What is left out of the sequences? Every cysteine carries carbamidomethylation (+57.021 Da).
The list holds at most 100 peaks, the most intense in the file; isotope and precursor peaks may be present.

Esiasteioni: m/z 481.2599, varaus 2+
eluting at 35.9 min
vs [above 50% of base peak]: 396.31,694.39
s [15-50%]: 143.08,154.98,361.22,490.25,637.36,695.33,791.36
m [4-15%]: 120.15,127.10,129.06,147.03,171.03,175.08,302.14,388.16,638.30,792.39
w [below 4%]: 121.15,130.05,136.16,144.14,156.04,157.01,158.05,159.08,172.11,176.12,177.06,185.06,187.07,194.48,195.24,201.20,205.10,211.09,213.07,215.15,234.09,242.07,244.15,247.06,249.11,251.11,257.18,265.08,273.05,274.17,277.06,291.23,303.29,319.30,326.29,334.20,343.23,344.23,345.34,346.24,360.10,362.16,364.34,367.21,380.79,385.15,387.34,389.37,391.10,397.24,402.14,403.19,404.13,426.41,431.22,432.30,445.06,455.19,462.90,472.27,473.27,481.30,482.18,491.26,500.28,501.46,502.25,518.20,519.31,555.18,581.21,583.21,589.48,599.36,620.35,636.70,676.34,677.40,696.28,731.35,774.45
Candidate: GIPGFESVR
Confidence in the match: very high, 99%
PTMs: none; Backbone bonds with an ion: 7 of 8; Residues whose order the peaks leave open: G1-I2
Fragment annotation:
- 694.39: y6
- 396.31: y7++
- 143.08: a2
- 791.36: y7
- 637.36: y5
- 695.33: y6 isotope
- 361.22: y3
- 490.25: y4
- 792.39: y7 isotope
- 175.08: y1
- 638.30: y5 isotope
- 171.03: b2
- 120.15: imm(F)
- 677.40: y6-NH3
- 491.26: y4 isotope
- 774.45: y7-NH3
- 344.23: y3-NH3
- 158.05: y1-NH3
- 676.34: y6-H2O
- 274.17: y2
- 362.16: y3 isotope

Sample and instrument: The sample comes from Sus scrofa domesticus. Proteomics of seminal plasma extracellular vesicles from boars with extremely high or low sperm motility, to find protein biomarkers related to sperm motility. Twelve boars were studied, six per motility group. Recorded for this sample: strain: Yorkshire; material: seminal plasma extracellular vesicles; extract: ultracentrifugation-isolated vesicles, urea lysis, FASP trypsin digest. Cleavage enzyme: trypsin. The mass spectrometer used was Orbitrap Fusion, with HCD as the fragmentation method. Fragments were measured at unit resolution, so match them within 0.5 m/z.